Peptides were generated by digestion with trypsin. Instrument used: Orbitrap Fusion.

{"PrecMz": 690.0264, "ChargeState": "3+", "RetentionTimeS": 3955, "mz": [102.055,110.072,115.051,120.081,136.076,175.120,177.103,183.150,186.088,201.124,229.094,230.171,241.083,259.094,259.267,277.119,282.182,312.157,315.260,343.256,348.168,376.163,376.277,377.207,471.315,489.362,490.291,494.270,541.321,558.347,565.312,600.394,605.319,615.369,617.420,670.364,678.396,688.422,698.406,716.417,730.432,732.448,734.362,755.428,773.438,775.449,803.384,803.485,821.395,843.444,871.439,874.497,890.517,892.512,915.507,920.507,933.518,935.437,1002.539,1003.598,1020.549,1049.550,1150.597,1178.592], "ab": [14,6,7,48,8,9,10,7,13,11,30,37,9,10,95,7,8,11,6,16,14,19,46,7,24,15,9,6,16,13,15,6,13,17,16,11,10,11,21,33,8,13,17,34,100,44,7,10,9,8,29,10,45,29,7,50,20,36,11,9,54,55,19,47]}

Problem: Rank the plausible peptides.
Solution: [+229.1629]-M[+15.9949]LN[+0.9840]ESNISGTPLAVGYR (confident)

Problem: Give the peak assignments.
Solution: y1 175.120, y4 494.270, y5 565.312, y6 678.396, y7 775.449, y9 933.518, y10 1020.549, b1 377.207, b2 490.291, b3 605.319, b4 734.362, b5 821.395, b6 935.437, y9-H2O 915.507, y10-H2O 1002.539, b3-CH4SO 541.321, b4-CH4SO 670.364, b5-H2O 803.384, b6-CH4SO 871.439, int(PLA) 282.182, immonium E 102.055, immonium Y 136.076, whole tag 230.171

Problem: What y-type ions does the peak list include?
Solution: y1, y4, y5, y6, y7, y9 and y10.

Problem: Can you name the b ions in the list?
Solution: b1, b2, b3, b4, b5 and b6.